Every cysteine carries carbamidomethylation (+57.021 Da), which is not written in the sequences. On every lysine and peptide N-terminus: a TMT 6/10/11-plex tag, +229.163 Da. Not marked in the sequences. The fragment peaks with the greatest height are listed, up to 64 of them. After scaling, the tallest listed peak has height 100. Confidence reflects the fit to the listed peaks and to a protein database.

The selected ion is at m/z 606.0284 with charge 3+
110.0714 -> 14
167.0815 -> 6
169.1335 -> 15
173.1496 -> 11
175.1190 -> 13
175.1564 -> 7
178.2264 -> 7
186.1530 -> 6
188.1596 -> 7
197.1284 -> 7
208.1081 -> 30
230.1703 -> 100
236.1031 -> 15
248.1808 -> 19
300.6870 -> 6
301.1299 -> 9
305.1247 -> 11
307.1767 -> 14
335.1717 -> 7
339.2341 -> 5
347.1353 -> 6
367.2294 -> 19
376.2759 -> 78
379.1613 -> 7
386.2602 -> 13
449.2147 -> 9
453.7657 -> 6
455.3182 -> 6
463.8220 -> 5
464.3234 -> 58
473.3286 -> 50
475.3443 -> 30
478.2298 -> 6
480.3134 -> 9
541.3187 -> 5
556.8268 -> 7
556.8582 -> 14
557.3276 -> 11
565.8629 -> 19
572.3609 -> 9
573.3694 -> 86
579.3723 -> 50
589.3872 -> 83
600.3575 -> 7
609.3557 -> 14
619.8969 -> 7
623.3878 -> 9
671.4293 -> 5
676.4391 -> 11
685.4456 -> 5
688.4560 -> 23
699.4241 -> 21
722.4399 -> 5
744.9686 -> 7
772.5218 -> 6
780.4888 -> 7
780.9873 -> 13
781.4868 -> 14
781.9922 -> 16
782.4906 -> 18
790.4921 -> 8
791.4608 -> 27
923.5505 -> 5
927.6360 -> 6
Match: HLELS(+79.97)PKPK, very strong
Modifications: phosphorylation on S5; Chemical formula: C72[13C]12H142N16[15N]3O22P; Theoretical neutral mass: 1815.0628 Da; Intensity explained: 45%; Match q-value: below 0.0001; Source protein: DNA repair-scaffolding protein (Spidr, Q8BGX7); Protein positions: 76-84; Taxon: Mus musculus; Precursor neutral mass: 1815.063 Da; Order taken from the database: P6-K7
Assigned peaks: immonium H (110.07) | intact tag (230.17) | a1+ (339.23) | b1+ (367.23) | y1+ (376.28) | y2-H2O+ (455.32) | y4++ (464.32) | y2+ (473.33) | b2+ (480.31) | precursor-H3PO4+++ (573.37) | precursor-NH3+++ (600.36) | b3+ (609.36) | y7-H3PO4++ (619.90) | b7-H3PO4++ (623.39) | y8-H3PO4++ (676.44) | b4+ (722.44) | b5-H3PO4+ (791.46) | y4+ (927.64)

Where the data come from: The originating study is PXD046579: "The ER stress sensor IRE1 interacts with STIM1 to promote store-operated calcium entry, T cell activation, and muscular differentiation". Species of origin: Mus musculus. Experimental condition: strain: mouse embryonic fibroblasts; material: cells; medium: 25 mM glucose medium; extract: Fe-NTA phosphopeptide enrichment; mixed genotypes: IRE1 knockout and IRE1 knockout with IRE1-HA re-expression. The digest was prepared with trypsin. Precursors were fragmented using HCD; instrument: Orbitrap Fusion Lumos.